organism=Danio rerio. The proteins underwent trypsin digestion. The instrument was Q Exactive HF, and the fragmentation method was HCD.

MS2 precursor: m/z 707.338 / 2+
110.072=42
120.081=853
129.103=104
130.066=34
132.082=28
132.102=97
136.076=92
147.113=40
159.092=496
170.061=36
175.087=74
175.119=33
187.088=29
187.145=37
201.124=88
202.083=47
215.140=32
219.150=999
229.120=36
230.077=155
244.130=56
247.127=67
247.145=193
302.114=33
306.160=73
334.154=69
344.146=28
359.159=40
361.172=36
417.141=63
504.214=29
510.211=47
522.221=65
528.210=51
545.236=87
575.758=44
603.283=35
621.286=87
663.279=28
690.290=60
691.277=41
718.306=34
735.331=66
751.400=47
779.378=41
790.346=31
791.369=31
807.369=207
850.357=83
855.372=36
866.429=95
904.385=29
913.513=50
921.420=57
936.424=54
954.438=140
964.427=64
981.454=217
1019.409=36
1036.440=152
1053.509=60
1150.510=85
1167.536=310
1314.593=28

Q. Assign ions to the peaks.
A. 120.081 F immonium, 132.102 y1, 136.076 Y immonium, 159.092 W immonium, 202.083 internal ND-CO, 219.150 a2, 229.120 y2-H2O, 230.077 internal ND, 244.130 internal DK, 247.127 y2, 247.145 b2, 302.114 internal WD, 306.160 internal FW-CO, 334.154 internal FW, 344.146 y3-NH3, 359.159 internal DDK, 361.172 y3, 417.141 internal WDD, 522.221 internal DDKY, 545.236 internal WDDK, 575.758 b9-NH3(2+), 663.279 b5, 751.400 y6, 791.369 b6, 866.429 y7, 936.424 b7-H2O, 954.438 b7, 964.427 y8-NH3, 981.454 y8, 1053.509 b8, 1150.510 b9-NH3, 1314.593 y10

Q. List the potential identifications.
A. {"VFWDDKYVNDL": "99%"}

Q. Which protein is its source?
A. Sodium/potassium-transporting ATPase subunit alpha (atp1a1a.1, Q9DGL6), residues 893 to 903.

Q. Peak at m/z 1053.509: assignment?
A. Peak at m/z 1053.509, assigned b8: the first 8 residues (VFWDDKYV), charge 1+.